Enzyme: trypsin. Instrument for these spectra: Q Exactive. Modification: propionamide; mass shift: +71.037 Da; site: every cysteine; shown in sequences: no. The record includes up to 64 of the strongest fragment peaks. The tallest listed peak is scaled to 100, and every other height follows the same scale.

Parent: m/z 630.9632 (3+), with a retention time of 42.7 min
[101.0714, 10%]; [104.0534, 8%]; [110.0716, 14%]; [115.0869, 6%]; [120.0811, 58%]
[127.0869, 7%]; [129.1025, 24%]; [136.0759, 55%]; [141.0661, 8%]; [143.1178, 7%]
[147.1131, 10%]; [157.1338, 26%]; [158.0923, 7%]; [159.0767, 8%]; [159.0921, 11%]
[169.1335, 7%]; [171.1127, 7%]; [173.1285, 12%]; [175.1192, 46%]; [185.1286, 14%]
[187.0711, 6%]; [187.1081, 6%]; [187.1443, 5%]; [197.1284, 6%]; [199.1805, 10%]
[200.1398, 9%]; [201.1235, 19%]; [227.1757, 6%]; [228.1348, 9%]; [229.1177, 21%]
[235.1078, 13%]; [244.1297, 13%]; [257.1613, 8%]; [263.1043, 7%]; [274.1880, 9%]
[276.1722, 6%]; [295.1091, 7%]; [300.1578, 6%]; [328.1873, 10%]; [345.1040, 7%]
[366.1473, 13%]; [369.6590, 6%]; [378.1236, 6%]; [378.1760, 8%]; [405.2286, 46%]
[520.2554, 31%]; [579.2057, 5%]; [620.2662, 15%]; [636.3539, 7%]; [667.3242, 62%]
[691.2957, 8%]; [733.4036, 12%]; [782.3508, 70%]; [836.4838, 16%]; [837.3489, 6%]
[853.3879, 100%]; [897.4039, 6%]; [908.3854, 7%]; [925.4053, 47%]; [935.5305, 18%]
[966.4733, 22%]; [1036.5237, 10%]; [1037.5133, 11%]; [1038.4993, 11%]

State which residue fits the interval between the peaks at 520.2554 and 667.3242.
The step is 147.0688; phenylalanine (F) has residue mass 147.0684 and matches it.

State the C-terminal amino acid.
Arginine, symbol R.

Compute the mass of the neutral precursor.
1889.868 Da; that is (m/z − 1.00728) times 3.

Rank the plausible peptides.
FKDNDYAAIADFDMVR, probability 0.98

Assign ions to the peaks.
y7 (853.3879), y6 (782.3508), y5 (667.3242), immonium F (120.0811), immonium Y (136.0759), b8 (925.4053), y1 (175.1192), y3 (405.2286), y4 (520.2554), internal AI-CO (157.1338), y8 (966.4733), b5 (620.2662), internal AI (185.1286), internal KD (244.1297), internal YA (235.1078), y9 (1037.5133), b9 (1038.4993), y2 (274.1880), y2-NH3 (257.1613), internal AD-CO (159.0767), immonium M (104.0534), b8-NH3 (908.3854), internal DND (345.1040), internal DF (263.1043), y1-NH3 (158.0923), b2 (276.1722), internal AD (187.0711), b7-NH3 (837.3489), internal IAD (300.1578)

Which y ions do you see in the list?
y1, y2, y3, y4, y5, y6, y7, y8 and y9.